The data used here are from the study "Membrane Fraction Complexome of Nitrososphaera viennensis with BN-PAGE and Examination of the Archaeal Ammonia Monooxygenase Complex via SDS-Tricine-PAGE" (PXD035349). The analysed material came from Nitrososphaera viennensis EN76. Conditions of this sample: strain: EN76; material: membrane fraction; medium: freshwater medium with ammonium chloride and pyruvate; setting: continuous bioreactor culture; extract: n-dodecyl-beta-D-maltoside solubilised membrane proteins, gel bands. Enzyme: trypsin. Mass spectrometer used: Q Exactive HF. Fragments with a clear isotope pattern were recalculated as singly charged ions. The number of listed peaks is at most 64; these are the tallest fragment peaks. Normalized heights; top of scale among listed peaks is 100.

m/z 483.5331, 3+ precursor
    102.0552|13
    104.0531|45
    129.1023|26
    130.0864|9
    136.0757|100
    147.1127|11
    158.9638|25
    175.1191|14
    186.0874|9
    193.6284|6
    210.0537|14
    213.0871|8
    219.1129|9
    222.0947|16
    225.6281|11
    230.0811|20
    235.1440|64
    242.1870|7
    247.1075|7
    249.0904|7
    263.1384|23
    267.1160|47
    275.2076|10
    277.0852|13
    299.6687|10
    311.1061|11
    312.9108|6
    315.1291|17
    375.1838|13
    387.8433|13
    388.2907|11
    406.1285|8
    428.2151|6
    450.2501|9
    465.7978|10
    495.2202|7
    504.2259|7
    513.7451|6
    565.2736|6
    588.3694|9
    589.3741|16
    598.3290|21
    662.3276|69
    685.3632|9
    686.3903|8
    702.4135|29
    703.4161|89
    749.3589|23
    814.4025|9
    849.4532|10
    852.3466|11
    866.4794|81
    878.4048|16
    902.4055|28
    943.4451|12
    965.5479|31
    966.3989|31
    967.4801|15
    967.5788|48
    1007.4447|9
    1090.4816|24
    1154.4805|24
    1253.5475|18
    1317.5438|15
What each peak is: {"E immonium": 102.06, "M immonium": 104.05, "Y immonium": 136.08, "y1": 175.12, "y3-64^2": 193.63, "y3^2": 225.63, "b2-64": 247.11, "b2": 311.11, "y6^2": 375.18, "y3": 450.25, "y8-18^2": 495.22, "y8^2": 504.23, "y4": 565.27, "y5-64": 598.33, "y5": 662.33, "y6-64": 685.36, "y6": 749.36, "y7-64": 814.40, "y7": 878.40, "y8-64": 943.45, "y8": 1007.44}
Proposed sequence: M(ox)YMEESPDM(ox)KR 75%; else MYM(ox)EESPDM(ox)KR 25%
Protein: NADH-quinone oxidoreductase subunit N (nuoN, A0A060HFK6)
Location: 442-452
Measured neutral mass: 1447.577 Da